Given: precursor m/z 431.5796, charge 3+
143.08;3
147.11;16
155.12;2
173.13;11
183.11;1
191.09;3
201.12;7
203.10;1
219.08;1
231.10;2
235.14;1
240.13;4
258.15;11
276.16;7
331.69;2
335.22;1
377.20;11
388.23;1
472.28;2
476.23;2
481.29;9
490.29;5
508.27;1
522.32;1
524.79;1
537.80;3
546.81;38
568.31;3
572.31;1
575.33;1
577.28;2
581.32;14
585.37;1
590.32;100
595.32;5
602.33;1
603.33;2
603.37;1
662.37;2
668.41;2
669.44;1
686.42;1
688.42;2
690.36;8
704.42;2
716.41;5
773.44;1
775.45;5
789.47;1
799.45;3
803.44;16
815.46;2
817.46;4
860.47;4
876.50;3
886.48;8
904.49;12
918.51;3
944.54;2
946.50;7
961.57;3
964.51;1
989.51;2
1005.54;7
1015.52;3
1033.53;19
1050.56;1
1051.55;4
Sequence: LSMTRTLLTEK
Match probability: 99%
Elemental formula: C55H101N15O18S
Explained intensity: 68%
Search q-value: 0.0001
Assigned peaks: 147.11 -> y1; 276.16 -> y2; 377.20 -> y3; 490.29 -> y4; 603.37 -> y5; 704.42 -> y6; 961.57 -> y8; 481.29 -> y8++; 546.81 -> y9++; 590.32 -> y10++; 201.12 -> b2; 690.36 -> b6; 803.44 -> b7; 258.15 -> y2-H2O; 472.28 -> y4-H2O; 944.54 -> y8-NH3; 537.80 -> y9-H2O++; 581.32 -> y10-H2O++; 183.11 -> b2-H2O; 173.13 -> a2; 662.37 -> a6; 775.45 -> a7; 191.09 -> internal-SM-CO; 203.10 -> internal-TE-CO; 219.08 -> internal-SM; 231.10 -> internal-TE; 476.23 -> internal-SMTR

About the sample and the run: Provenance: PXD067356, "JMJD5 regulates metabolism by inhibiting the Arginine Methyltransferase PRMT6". Organisms in this study: Homo sapiens and Mus musculus. Recorded for this sample: genotype: JMJD5 wild type. Peptides were produced with trypsin as the protease. Run on Orbitrap Fusion Lumos, fragmented with HCD.